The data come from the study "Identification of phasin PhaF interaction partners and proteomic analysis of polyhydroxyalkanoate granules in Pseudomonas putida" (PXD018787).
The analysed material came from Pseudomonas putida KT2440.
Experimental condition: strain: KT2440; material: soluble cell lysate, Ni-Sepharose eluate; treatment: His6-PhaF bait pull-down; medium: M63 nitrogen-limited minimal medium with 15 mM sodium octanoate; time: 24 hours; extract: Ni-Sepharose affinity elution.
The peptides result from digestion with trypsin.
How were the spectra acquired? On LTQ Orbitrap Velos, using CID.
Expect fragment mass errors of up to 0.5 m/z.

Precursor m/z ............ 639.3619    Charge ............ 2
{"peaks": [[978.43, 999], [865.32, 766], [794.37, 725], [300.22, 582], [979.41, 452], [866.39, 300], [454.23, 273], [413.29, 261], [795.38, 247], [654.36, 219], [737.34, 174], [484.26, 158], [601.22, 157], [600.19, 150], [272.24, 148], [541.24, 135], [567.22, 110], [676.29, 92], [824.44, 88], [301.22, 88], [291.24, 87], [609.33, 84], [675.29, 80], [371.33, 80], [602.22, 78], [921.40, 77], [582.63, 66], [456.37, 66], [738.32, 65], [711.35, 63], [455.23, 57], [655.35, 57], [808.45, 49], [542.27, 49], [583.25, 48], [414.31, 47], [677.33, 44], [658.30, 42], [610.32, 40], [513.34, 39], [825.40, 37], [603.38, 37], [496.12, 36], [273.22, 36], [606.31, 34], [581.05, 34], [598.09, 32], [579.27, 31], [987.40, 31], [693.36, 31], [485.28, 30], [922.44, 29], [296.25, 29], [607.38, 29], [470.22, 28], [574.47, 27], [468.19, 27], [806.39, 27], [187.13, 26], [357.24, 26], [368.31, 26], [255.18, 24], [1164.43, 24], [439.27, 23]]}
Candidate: not identified
Observed mass: 1276.709 Da